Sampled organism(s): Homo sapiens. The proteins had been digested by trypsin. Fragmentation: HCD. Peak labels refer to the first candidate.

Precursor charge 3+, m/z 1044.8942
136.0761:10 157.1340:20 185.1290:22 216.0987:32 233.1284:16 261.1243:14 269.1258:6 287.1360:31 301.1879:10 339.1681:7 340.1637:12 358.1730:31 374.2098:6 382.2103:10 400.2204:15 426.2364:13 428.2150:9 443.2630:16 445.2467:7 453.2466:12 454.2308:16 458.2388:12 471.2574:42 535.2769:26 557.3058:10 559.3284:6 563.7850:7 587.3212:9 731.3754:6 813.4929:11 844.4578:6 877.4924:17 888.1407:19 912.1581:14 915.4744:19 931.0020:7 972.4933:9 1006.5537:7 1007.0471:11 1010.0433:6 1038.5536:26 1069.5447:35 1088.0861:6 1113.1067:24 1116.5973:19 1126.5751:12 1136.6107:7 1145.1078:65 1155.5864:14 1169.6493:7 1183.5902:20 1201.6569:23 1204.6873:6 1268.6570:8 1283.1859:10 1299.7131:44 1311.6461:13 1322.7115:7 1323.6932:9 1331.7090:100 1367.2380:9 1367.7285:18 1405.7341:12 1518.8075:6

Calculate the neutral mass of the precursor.
It comes to 3131.661 Da, via (m/z − 1.00728) × 3.

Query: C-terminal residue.
Arginine [R].

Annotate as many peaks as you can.
1331.7090	y25²⁺
1145.1078	y22²⁺
1299.7131	y25-CH4SO²⁺
471.2574	b5
216.0987	int. SQ
287.1360	int. SQA
1038.5536	y19²⁺
1113.1067	y22-CH4SO²⁺
1201.6569	y23²⁺
185.1290	b2
157.1340	a2
1116.5973	y21²⁺
1367.7285	y26²⁺ isotope
877.4924	y7
454.2308	b5-NH3
233.1284	int. PY-CO
443.2630	a5
400.2204	b4
261.1243	int. PY
1155.5864	y9
1405.7341	y11
453.2466	b5-H2O
1007.0471	y19-CH4SO²⁺ isotope
813.4929	y7-CH4SO
136.0761	Y immonium
382.2103	b4-H2O
1283.1859	y24²⁺
587.3212	int. PYLGGV
1367.2380	y26²⁺
1322.7115	y25-H2O²⁺
1006.5537	y19-CH4SO²⁺
1169.6493	y23-CH4SO²⁺
931.0020	y16²⁺
445.2467	int. APYL
269.1258	int. SQA-H2O
1088.0861	y20²⁺
731.3754	b7
374.2098	int. PYL
1010.0433	y18²⁺
844.4578	b8
1518.8075	y12

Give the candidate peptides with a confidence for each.
AISQAPYLGGVGSAGTALLHIYDKVM[Oxidation]TVQR [almost certain]

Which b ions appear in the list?
b2, b4, b5, b7 and b8.

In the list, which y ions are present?
y7, y9, y11, y12, y16, y18, y19, y20, y21, y22, y23, y24, y25 and y26.

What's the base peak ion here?
The annotation at m/z 1331.7090 is y25²⁺, which stands for the last 25 residues (PYLGGVGSAGTALLHIYDKVMTVQR), charge 2+.